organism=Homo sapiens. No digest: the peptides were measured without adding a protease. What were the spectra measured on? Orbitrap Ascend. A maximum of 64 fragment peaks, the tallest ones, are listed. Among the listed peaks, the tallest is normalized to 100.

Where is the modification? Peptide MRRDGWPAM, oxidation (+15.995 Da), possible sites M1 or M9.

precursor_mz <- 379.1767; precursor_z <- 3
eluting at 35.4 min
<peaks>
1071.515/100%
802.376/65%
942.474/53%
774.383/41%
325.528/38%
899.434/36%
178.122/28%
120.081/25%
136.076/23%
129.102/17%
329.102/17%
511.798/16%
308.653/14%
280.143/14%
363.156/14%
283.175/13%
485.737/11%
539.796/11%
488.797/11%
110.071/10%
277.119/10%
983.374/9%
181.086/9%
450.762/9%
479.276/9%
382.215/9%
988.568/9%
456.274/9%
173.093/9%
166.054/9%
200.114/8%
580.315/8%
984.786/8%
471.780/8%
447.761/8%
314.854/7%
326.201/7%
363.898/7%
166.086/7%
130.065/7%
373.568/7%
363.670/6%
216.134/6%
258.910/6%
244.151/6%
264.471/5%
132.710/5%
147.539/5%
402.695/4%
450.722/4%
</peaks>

The location is M9: MRRDGWPAM[Oxidation]. Take b5++ at 308.653, b6 at 802.376 and b7 at 899.434: this evidence fits M9 and not M1.

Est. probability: 0.99
Peak identities:
y1	166.054
y2-CH4SO	173.093
b4++	280.143
b5++	308.653
b8++	485.737
a6	774.383
b6	802.376
b7	899.434